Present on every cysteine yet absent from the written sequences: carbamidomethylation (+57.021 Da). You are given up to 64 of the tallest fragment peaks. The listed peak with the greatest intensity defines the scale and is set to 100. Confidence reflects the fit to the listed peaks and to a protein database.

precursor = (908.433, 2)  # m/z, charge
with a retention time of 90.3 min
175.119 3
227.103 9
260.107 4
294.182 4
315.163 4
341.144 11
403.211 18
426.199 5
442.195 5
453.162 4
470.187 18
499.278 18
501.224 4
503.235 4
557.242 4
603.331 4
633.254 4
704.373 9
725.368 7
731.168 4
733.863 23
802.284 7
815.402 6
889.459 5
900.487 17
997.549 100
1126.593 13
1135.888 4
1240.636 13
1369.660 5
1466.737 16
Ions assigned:
ion	m/z
y1 +R	175.119
y3 +PM	403.211
y5 +TV	603.331
y6 +T	704.373
y8 +PV	900.487
y9 +P	997.549
y9^2+	499.278
y10 +E	1126.593
y11 +N	1240.636
y12 +E	1369.660
y13 +P	1466.737
y13^2+	733.863
y14^2+ +Y	815.402
b7-17	802.284
int PE	227.103
int PPV	294.182
int PEN	341.144
int PENE	470.187
Possible sequences:
1. GEYPENEPPVTTVPMR - very high
Mods: none | Formula: C79H122N20O27S | Calculated mass: 1814.8509 Da | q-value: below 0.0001 | Measured neutral mass: 1814.851 Da

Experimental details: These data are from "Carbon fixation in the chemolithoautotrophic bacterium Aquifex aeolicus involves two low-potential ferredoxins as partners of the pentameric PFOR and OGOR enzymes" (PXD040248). The sample analysed here came from Aquifex aeolicus. Conditions of this sample: strain: VF5; material: cells; medium: SME mineral medium with thiosulfate under H2/CO2; time: late exponential phase; extract: total protein extract (5% SDS), S-Trap digestion. The protease used was trypsin. Measured on Q Exactive (HCD).